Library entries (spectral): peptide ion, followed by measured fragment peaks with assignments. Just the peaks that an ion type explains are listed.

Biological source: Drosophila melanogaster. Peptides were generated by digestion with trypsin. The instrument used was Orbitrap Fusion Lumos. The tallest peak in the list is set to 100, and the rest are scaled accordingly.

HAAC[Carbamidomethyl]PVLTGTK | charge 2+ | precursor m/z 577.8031
110.070	6	Imm-H
129.101	1	y1-H2O
147.112	1	y1
181.108	4	a2
209.103	13	b2
262.130	2	b3-H2O
280.140	2	b3
305.182	2	y3
406.230	4	y4
440.172	3	b4
519.314	2	y5
636.292	3	b6
715.433	8	y7
749.375	3	b7
850.427	1	b8
875.463	7	y8
907.436	1	b9
928.492	1	y9-H2O
946.500	29	y9
1008.488	1	b10
1017.538	19	y10
1154.600	100	parent
Match probability: 99%

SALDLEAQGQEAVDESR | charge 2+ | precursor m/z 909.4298
387.188	24	b4
506.223	24	y4
629.316	11	b6
676.317	11	y6
805.355	20	y7
990.446	100	y9
1118.507	41	y10
1189.542	78	y11
1318.575	59	y12
1431.687	20	y13
Match probability: 99%

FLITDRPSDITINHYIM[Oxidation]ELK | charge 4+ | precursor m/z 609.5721
233.164	23	a2
260.197	3	y2
261.159	12	b2
649.347	2	y5
695.873	2	y11 2+
812.417	4	y6
893.956	1	b15 2+
949.481	5	y7
1015.031	1	b17-H2O 2+
1015.509	1	b17-NH3 2+
1063.511	3	y8
1960.971	3	y16
2062.012	31	y17
2111.092	26	y18-CH4SO
2158.087	10	b18-H2O
2175.098	100	y18
2288.189	16	y19
Match probability: 99%

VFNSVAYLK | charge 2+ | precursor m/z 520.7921
120.081	24	Imm-F
129.102	5	y1-H2O
136.077	4	Imm-Y
219.152	38	a2
247.147	16	b2
494.305	11	y4
680.400	15	y6
794.448	100	y7
941.516	32	y8
Match probability: 98%